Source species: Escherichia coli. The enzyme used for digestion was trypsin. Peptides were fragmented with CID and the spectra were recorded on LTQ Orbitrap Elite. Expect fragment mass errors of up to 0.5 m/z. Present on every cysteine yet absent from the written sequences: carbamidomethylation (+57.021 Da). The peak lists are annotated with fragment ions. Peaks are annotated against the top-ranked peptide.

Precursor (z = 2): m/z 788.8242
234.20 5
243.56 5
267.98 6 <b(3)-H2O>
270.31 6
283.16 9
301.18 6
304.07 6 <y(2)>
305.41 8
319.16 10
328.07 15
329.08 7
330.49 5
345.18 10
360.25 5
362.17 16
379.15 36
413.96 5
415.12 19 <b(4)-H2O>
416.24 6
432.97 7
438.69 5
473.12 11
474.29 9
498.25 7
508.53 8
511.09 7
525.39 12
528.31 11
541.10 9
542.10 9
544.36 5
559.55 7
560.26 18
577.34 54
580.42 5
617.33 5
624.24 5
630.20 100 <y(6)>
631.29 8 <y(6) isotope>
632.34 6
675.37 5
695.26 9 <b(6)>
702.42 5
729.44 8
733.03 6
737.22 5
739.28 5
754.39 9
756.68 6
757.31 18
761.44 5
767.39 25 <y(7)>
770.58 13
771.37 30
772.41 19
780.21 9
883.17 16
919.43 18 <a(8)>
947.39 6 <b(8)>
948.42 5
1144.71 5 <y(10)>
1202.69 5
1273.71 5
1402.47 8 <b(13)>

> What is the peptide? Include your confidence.
[Gln->pyro-Glu]-QSSM[Oxidation]FDDHPASAER, 0.99

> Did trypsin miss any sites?
Missed sites: 0.

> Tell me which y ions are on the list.
y2, y6, y7 and y10.